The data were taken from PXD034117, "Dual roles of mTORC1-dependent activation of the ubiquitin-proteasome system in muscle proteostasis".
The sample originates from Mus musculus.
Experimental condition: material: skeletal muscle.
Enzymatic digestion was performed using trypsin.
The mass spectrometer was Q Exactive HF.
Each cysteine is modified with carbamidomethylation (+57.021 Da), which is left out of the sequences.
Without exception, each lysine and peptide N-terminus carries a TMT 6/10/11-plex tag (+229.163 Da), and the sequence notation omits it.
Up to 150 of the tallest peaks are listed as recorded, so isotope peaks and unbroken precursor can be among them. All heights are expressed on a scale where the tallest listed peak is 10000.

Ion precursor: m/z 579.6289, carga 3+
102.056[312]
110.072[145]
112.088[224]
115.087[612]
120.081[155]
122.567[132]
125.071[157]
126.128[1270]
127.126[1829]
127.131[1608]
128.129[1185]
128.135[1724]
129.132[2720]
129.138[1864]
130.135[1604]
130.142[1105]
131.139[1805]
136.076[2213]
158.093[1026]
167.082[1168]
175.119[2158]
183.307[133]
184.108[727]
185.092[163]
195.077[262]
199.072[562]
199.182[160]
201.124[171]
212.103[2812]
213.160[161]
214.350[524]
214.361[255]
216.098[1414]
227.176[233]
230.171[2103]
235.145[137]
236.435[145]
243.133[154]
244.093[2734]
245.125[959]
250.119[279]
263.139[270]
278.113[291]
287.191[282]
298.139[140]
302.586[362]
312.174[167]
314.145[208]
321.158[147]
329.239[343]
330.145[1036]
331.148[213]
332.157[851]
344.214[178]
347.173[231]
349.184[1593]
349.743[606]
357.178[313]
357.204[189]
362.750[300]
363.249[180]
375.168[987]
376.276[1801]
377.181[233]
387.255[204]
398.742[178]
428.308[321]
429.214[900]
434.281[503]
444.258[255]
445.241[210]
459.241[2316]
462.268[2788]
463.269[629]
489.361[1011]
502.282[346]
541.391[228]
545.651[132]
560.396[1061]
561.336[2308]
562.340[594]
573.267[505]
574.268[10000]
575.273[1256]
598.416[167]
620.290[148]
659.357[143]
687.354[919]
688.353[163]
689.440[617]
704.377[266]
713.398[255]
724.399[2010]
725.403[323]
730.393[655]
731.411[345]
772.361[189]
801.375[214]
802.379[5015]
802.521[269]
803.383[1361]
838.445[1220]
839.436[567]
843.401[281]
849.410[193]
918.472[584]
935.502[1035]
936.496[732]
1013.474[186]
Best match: GGDDLDPNYVLSSR
Confidence: confident, 99%
Other candidates: none
Mods: only the fixed ones
Theoretical neutral mass: 1735.8580 Da
Precursor mass error: +4.0 ppm
Bonds covered: 12 of 13
Observed mass: 1735.865 Da
Stretches of unproven order: none
What each peak is: 112.088 -> imm. R-NH3; 126.128 -> tag reporter; 127.126 -> tag reporter; 127.131 -> tag reporter; 128.129 -> tag reporter; 128.135 -> tag reporter; 129.132 -> tag reporter; 129.138 -> tag reporter; 130.135 -> tag reporter; 130.142 -> tag reporter; 131.139 -> tag reporter; 136.076 -> imm. Y; 158.093 -> y1-NH3; 175.119 -> y1; 184.108 -> internal PN-CO; 201.124 -> internal LS; 212.103 -> internal PN; 213.160 -> internal VL; 230.171 -> whole tag; 235.145 -> internal YV-CO; 245.125 -> y2-NH3; 250.119 -> internal NY-CO; 263.139 -> internal YV; 278.113 -> internal NY; 287.191 -> b1; 332.157 -> y3-NH3; 344.214 -> b2; 349.184 -> y3; 375.168 -> internal PNY; 377.181 -> internal NYV; 444.258 -> y4-H2O; 445.241 -> y4-NH3; 459.241 -> b3; 462.268 -> y4; 463.269 -> y4 13C; 561.336 -> y5; 562.340 -> y5 13C; 574.268 -> b4; 575.273 -> b4 13C; 659.357 -> a5; 687.354 -> b5; 688.353 -> b5 13C; 724.399 -> y6; 725.403 -> y6 13C; 802.379 -> b6; 803.383 -> b6 13C; 838.445 -> y7; 918.472 -> y8-NH3; 935.502 -> y8; 1013.474 -> b8